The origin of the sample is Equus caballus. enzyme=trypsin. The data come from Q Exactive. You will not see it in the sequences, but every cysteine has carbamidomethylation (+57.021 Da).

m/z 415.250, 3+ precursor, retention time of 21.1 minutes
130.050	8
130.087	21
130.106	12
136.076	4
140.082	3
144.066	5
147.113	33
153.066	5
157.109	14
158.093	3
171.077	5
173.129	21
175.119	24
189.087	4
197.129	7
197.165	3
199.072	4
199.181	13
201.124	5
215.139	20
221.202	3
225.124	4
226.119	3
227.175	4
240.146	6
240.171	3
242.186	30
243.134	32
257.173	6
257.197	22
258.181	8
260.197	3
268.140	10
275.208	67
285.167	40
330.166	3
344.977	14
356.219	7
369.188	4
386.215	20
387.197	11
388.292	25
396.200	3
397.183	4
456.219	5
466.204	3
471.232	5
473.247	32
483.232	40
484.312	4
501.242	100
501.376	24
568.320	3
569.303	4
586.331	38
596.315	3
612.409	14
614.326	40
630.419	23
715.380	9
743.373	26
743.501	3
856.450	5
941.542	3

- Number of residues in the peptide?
  10 amino acid residues.

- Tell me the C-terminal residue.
  Residue: lysine (K).

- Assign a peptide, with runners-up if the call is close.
  RQESLELIKK [99%]

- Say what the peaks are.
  [(130.087, "y1-17"), (147.113, "y1"), (173.129, "int SL-28"), (199.181, "int LI-28"), (201.124, "int SL"), (215.139, "int LE-28"), (225.124, "int LE-18"), (227.175, "int LI"), (242.186, "int IK"), (243.134, "int LE"), (257.173, "a2"), (257.197, "y2-18"), (258.181, "y2-17"), (268.140, "b2-17"), (275.208, "y2"), (285.167, "b2"), (330.166, "int ESL"), (356.219, "int LEL"), (386.215, "a3"), (388.292, "y3"), (396.200, "b3-18"), (397.183, "b3-17"), (473.247, "a4"), (483.232, "b4-18"), (484.312, "int ELIK"), (501.242, "b4"), (501.376, "y4"), (586.331, "a5"), (596.315, "b5-18"), (612.409, "y5-18"), (614.326, "b5"), (630.419, "y5"), (743.373, "b6"), (743.501, "y6"), (856.450, "b7")]

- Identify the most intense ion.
  That peak, m/z 501.242, is b4: the first 4 residues (RQES), charge 1+.

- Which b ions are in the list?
  b2, b4, b5, b6 and b7.

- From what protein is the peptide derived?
  Complement C3 (C3, A0A9L0RG95), residues 1115 to 1124.

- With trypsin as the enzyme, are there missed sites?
  Number missed: 2, directly after R1 and K9.